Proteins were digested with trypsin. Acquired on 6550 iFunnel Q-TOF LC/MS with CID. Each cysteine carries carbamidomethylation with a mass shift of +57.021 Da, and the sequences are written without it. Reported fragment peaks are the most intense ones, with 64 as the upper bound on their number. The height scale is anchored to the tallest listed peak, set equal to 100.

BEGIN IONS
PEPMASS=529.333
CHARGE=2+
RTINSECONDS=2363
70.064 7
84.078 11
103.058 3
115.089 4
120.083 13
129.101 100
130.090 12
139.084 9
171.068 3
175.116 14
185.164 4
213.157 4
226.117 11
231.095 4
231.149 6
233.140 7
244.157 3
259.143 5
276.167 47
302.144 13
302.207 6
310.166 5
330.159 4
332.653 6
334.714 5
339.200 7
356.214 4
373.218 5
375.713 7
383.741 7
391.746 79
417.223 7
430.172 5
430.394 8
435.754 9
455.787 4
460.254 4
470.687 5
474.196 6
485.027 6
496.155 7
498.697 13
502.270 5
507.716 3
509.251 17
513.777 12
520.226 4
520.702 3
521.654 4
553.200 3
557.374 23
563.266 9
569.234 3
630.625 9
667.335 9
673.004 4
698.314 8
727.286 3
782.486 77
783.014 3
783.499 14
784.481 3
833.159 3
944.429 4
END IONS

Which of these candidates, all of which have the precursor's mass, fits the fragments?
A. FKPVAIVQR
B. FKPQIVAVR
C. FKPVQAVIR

B, peptide FKPQIVAVR. b and y ion matches: 6 for A, 8 for B and 6 for C.

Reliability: probable
Fragment ions: 70.06 is P immonium; 120.08 is F immonium; 175.12 is y1; 185.16 is int(IV-CO); 213.16 is int(IV); 226.12 is int(PQ); 259.14 is b2-NH3; 276.17 is b2; 334.71 is y6-NH3²⁺; 339.20 is int(PQI); 373.22 is b3; 383.74 is b7-H2O²⁺; 391.75 is y7²⁺; 455.79 is y8²⁺; 557.37 is y5; 782.49 is y7; 784.48 is b7